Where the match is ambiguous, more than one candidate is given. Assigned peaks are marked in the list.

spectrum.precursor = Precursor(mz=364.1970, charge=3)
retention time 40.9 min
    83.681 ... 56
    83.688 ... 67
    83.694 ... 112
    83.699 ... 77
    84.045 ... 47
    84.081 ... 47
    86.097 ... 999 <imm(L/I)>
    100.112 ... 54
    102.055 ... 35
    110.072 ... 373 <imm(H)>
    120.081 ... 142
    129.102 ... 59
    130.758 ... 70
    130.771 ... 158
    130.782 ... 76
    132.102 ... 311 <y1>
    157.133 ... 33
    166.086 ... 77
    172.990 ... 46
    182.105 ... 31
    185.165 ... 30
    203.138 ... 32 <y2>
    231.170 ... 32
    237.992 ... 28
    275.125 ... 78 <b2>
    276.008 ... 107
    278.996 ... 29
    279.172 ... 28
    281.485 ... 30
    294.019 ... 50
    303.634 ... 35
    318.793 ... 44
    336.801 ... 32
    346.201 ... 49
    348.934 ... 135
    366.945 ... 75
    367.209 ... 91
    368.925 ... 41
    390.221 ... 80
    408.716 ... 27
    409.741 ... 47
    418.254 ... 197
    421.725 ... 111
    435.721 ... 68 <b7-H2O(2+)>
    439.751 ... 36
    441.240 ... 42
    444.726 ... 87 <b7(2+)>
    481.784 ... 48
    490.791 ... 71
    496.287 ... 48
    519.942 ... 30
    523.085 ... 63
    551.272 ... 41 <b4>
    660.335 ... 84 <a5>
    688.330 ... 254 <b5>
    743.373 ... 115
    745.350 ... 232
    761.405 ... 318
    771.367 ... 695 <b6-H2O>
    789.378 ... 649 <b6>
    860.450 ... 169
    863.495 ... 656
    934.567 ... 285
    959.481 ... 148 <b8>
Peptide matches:
#1 HHIYHTVAI | 99%
Modified residues: none
Formula: C51H75N15O12
Calculated monoisotopic mass: 1089.5720 Da
Precursor mass error: -2.6 ppm
Share of listed intensity explained: 45%
Bond coverage: 6 of 8
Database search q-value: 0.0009
Measured neutral mass: 1089.569 Da
Order not fixed by the main ion series: I3-Y4

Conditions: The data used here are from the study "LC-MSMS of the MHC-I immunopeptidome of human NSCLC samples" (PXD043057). The sample was obtained from Homo sapiens. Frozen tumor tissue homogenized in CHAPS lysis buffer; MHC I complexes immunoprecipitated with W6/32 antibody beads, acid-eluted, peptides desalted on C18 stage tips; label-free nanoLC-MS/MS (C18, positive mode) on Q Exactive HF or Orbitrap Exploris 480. Experimental condition: material: lung tumor tissue; clinical group: non-small cell lung carcinoma; extract: MHC class I immunoprecipitation (W6/32), eluted peptides. No digest: the peptides were measured without adding a protease.